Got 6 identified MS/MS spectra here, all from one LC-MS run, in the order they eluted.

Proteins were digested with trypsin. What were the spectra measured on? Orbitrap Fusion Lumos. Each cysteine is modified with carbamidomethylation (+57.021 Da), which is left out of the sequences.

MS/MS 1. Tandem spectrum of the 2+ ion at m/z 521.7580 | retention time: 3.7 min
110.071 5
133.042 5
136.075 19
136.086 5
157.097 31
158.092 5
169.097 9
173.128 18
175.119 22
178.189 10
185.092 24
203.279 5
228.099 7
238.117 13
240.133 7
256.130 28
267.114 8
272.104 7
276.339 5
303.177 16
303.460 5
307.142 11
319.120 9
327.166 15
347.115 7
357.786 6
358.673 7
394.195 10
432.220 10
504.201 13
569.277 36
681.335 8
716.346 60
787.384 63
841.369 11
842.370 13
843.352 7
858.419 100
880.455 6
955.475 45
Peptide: SPAAFHEQR
Confidence in the match: 99%
Formula: C45H67N15O14
Fragment ions: 110.071 imm. H | 157.097 a2 | 158.092 y1-NH3 | 169.097 internal PA | 175.119 y1 | 185.092 b2 | 238.117 b3-H2O | 240.133 internal PAA | 256.130 b3 | 303.177 y2 | 327.166 b4 | 358.673 y5(2+) | 394.195 y6(2+) | 432.220 y3 | 569.277 y4 | 716.346 y5 | 787.384 y6 | 858.419 y7 | 955.475 y8

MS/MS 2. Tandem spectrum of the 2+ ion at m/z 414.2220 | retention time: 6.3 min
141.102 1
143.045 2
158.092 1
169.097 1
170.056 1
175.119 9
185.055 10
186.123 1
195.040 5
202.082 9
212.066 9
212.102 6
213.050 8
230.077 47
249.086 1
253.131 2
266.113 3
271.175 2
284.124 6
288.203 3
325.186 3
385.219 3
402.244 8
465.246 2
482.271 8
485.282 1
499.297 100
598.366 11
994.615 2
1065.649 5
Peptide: DNVPNLR
Confidence in the match: 99%
Formula: C34H58N12O12
Fragment ions: 158.092 y1-NH3 | 175.119 y1 | 202.082 a2 | 212.066 b2-H2O | 212.102 internal PN | 213.050 b2-NH3 | 230.077 b2 | 271.175 y2-NH3 | 288.203 y2 | 325.186 internal PNL | 385.219 y3-NH3 | 402.244 y3 | 482.271 y4-NH3 | 499.297 y4 | 598.366 y5

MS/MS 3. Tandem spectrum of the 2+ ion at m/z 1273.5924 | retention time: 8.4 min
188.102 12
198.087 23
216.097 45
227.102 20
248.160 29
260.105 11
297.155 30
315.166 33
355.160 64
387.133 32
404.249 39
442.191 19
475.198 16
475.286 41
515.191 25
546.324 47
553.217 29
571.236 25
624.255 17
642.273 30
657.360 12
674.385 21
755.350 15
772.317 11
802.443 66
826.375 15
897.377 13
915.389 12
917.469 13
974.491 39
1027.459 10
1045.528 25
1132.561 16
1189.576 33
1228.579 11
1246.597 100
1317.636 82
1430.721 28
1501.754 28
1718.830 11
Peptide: NTVCPEQSEALAGGSAGDGAQAAGVTK
Confidence in the match: 99%
Formula: C102H168N32O42S
Fragment ions: 188.102 a2 | 198.087 b2-H2O | 216.097 b2 | 227.102 internal PE | 248.160 y2 | 260.105 internal VC | 297.155 b3-H2O | 315.166 b3 | 355.160 internal PEQ | 387.133 internal CPE | 404.249 y4 | 442.191 internal PEQS | 475.198 b4 | 475.286 y5 | 515.191 internal CPEQ | 546.324 y6 | 571.236 internal PEQSE | 642.273 internal PEQSEA | 657.360 y7-NH3 | 674.385 y7 | 802.443 y9 | 917.469 y10 | 974.491 y11 | 1045.528 y12 | 1132.561 y13 | 1189.576 y14 | 1228.579 y15-H2O | 1246.597 y15 | 1317.636 y16 | 1430.721 y17 | 1501.754 y18

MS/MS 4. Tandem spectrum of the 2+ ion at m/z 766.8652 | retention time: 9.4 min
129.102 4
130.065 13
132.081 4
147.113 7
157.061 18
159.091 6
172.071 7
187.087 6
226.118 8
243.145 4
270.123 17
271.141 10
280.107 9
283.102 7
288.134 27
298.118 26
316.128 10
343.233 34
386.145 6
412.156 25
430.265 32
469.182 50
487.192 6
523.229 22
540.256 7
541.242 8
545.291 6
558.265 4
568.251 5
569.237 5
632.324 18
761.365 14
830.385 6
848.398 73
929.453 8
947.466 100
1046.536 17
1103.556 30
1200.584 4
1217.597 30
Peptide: EWNGVVSESDSPVK
Confidence in the match: 99%
Formula: C66H101N17O25
Fragment ions: 129.102 y1-H2O | 147.113 y1 | 159.091 imm. W | 172.071 internal NG | 271.141 internal NGV | 288.134 a2 | 298.118 b2-H2O | 316.128 b2 | 343.233 y3 | 412.156 b3-H2O | 430.265 y4 | 469.182 b4-H2O | 487.192 b4 | 545.291 y5 | 568.251 b5-H2O | 569.237 b5-NH3 | 632.324 y6 | 761.365 y7 | 830.385 y8-H2O | 848.398 y8 | 929.453 y9-H2O | 947.466 y9 | 1046.536 y10 | 1103.556 y11 | 1217.597 y12

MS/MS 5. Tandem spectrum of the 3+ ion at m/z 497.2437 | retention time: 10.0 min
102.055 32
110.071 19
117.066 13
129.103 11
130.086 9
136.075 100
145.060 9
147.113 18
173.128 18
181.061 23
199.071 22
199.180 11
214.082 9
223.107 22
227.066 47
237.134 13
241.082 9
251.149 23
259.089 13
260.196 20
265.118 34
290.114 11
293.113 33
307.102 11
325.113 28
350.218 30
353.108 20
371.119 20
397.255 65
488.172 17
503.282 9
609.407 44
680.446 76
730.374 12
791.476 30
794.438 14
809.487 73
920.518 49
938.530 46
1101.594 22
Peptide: EDGSYEEALVHLK
Confidence in the match: 99%
Formula: C65H100N16O24
Fragment ions: 102.055 a1 | 110.071 imm. H | 117.066 internal GS-CO | 129.103 y1-H2O | 130.086 y1-NH3 | 136.075 imm. Y | 145.060 internal GS | 147.113 y1 | 227.066 b2-H2O | 237.134 internal VH | 251.149 internal HL | 260.196 y2 | 265.118 internal YE-CO | 293.113 internal YE | 350.218 internal LVH | 371.119 b4-H2O | 397.255 y3 | 609.407 y5 | 680.446 y6 | 791.476 y7-H2O | 809.487 y7 | 920.518 y8-H2O | 938.530 y8 | 1101.594 y9

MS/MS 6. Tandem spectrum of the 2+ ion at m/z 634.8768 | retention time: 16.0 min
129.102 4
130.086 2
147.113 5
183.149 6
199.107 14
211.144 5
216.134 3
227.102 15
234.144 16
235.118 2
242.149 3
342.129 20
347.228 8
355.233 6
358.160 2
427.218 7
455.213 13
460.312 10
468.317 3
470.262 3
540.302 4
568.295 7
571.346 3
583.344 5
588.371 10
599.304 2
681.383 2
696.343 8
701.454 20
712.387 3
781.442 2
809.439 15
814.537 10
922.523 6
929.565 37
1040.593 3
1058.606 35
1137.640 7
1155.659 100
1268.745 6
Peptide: IPEDILQLLSK
Confidence in the match: 99%
Formula: C58H101N13O18
Fragment ions: 129.102 y1-H2O | 130.086 y1-NH3 | 147.113 y1 | 183.149 a2 | 199.107 internal PE-CO | 211.144 b2 | 216.134 y2-H2O | 227.102 internal PE | 234.144 y2 | 242.149 internal LQ | 342.129 internal PED | 347.228 y3 | 355.233 internal ILQ | 358.160 internal EDI | 427.218 a4 | 455.213 b4 | 460.312 y4 | 468.317 internal ILQL | 470.262 internal DILQ | 540.302 a5 | 568.295 b5 | 571.346 y5-NH3 | 588.371 y5 | 681.383 b6 | 701.454 y6 | 781.442 a7 | 809.439 b7 | 814.537 y7 | 922.523 b8 | 929.565 y8 | 1040.593 y9-H2O | 1058.606 y9 | 1137.640 y10-H2O | 1155.659 y10 | 1268.745 p